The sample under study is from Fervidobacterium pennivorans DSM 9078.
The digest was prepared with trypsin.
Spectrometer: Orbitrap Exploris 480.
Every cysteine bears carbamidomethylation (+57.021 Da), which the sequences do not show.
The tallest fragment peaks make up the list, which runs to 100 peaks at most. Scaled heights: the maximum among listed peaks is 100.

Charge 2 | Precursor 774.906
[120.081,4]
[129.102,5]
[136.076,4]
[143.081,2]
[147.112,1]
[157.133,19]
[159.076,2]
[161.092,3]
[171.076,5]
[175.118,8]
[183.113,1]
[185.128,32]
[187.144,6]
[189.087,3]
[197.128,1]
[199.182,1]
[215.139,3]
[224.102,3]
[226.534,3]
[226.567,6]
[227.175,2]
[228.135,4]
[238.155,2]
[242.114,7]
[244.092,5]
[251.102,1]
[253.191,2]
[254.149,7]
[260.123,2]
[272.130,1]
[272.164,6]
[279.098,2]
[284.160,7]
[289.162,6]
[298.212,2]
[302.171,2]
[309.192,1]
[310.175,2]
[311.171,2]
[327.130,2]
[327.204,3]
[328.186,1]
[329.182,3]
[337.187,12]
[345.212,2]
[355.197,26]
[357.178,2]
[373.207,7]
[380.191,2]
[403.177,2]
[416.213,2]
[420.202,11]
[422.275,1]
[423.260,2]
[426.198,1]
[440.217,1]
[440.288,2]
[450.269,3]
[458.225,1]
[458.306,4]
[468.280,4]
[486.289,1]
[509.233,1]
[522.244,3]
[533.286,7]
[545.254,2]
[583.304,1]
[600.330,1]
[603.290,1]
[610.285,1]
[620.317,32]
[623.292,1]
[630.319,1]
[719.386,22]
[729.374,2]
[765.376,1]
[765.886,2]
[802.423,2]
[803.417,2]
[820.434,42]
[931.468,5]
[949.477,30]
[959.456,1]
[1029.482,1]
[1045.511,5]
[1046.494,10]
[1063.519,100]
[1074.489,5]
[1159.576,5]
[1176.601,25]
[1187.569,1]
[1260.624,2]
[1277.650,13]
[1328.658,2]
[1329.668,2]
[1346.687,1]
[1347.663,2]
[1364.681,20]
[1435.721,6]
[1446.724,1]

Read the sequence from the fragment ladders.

The neutral mass of the precursor (m/z 774.906, 2+) is 1547.797 Da.

y-ion series, C-terminus onward, starting at 19.018 (water plus a proton):
y1 175.118: +156.100 = R
y2 289.162: +114.044 = N
y3 420.202: +131.040 = M
y4 533.286: +113.084 = L/I
y5 620.317: +87.031 = S
y6 719.386: +99.069 = V
y7 820.434: +101.048 = T
y8 949.477: +129.043 = E
y9 1063.519: +114.042 = N
y10 1176.601: +113.082 = L/I
y11 1277.650: +101.049 = T
y12 1364.681: +87.031 = S
y13 1435.721: +71.040 = A
Delta mass, final y ion to intact peptide (MH+): 113.08 = L/I

b series, N-terminal residue first, counted from a proton (1.007):
b2 185.128: +184.121 = a gap that may be A + L/I (this step gives no order)
b4 373.207: +188.079 = a gap that may be G + M, or S + T (this step gives no order)
b5 486.289: +113.082 = L/I
b6 600.330: +114.041 = N
b7 729.374: +129.044 = E

Match = IASTINETVSLMNR, mass (calc.) = 1547.798 Da. The mass differences alone cannot distinguish L from I.

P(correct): 0.99
Fragment assignments:
ion	m/z
y1	175.12
y2	289.16
y3	420.20
y4	533.29
y5	620.32
y6	719.39
y7	820.43
y8	949.48
y9	1063.52
y10	1176.60
y11	1277.65
y12	1364.68
y13	1435.72
b2	185.13
b4	373.21
b5	486.29
b6	600.33
b7	729.37
y3-NH3	403.18
y5-NH3	603.29
y7-H2O	802.42
y8-H2O	931.47
y9-H2O	1045.51
y9-NH3	1046.49
y10-NH3	1159.58
y11-NH3	1260.62
y11-H2O^2	630.32
y12-NH3	1347.66
b3-H2O	254.15
b4-H2O	355.20
b5-H2O	468.28
b6-NH3	583.30
a2	157.13
a4	345.21
internal-AS	159.08
internal-ST-CO	161.09
internal-ST-H2O	171.08
internal-TI-CO	187.14
internal-ST	189.09
internal-TI-H2O	197.13
internal-TI	215.14
internal-IN	228.14
internal-AST-H2O	242.11
internal-NE	244.09
internal-AST	260.12
internal-STI-H2O	284.16
internal-STI	302.17
internal-TIN-H2O	311.17
internal-TIN	329.18
internal-INE	357.18
internal-STIN	416.21
internal-TINE	458.23